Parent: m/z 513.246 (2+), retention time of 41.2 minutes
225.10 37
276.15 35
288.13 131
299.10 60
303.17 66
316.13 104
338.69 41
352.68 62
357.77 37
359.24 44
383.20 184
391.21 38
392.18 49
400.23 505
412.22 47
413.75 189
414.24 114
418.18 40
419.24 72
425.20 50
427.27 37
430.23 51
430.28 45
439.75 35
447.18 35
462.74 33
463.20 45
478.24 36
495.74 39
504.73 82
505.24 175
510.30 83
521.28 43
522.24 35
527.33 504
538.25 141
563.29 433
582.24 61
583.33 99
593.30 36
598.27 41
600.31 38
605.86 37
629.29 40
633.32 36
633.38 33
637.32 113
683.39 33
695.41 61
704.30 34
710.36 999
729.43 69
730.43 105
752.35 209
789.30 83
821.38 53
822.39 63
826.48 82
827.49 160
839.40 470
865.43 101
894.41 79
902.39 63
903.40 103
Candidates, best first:
1. WEFYPQR (0.99)
Observed mass: 1024.477 Da
Stretches of unproven order: Q6-R7
Explained peaks: 288.13 = a_2 | 303.17 = y_2 | 316.13 = b_2 | 383.20 = y_3-NH3 | 400.23 = y_3 | 463.20 = b_3 | 504.73 = precursor-NH3²⁺ | 563.29 = y_4 | 710.36 = y_5 | 821.38 = y_6-H2O | 822.39 = y_6-NH3 | 839.40 = y_6

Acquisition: The sample was prepared from Phocaeicola dorei CL02T00C15. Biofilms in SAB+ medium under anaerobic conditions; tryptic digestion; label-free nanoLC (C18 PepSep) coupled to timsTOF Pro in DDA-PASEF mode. The digesting enzyme was trypsin. Data acquired on timsTOF Pro.